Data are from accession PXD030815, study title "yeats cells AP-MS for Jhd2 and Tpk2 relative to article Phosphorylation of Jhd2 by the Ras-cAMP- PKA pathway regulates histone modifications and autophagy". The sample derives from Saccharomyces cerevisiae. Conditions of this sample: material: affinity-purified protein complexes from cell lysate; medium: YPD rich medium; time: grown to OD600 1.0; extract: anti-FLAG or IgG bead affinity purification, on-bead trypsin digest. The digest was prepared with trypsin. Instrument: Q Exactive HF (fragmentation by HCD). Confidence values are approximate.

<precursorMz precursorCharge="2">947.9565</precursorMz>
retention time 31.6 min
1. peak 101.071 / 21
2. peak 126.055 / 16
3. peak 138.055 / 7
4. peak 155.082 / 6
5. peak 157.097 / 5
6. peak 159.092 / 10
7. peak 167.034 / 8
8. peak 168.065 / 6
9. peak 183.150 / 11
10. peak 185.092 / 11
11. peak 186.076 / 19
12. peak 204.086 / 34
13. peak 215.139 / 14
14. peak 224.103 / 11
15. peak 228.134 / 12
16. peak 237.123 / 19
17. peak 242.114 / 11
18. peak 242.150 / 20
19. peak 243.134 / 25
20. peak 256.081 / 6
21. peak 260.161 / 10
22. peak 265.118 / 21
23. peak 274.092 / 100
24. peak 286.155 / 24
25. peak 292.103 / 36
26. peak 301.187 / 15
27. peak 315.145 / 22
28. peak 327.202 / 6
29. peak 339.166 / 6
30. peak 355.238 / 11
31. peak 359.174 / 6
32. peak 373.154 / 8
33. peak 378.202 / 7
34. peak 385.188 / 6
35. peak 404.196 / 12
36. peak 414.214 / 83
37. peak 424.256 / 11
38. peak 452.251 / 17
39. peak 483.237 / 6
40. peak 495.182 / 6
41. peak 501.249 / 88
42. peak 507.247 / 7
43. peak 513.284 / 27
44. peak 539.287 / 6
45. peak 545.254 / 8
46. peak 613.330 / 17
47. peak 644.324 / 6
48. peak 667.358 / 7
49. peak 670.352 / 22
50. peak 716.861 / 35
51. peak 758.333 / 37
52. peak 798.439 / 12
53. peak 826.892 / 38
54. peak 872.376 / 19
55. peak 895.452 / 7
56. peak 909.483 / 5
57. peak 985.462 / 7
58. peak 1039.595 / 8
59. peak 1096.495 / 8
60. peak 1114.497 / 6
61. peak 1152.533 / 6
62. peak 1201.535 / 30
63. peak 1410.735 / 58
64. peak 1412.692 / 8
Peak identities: y4 501.25, y15^2+ 826.89, y6 758.33, y10 1201.54, b2 243.13, y7 872.38, int(PSGPI) 452.25, a2 215.14, y3 404.20, int(PSG) 242.11, int(PSG-H2O) 224.10, y9-H2O 1096.50, y8 985.46, int(PSGP) 339.17, y9 1114.50, y4-H2O 483.24
Interpretation: LEPSGPIST(fo)INPC(cam)PPC(cam)K, probability 85% or LEPSGPIS(fo)TINPC(cam)PPC(cam)K, probability 5%
Formula: C81H131N21O27S2
Theoretical neutral mass: 1893.8965 Da
Precursor mass error: +1.0 ppm
Explained intensity: 29%
Precursor neutral mass: 1893.898 Da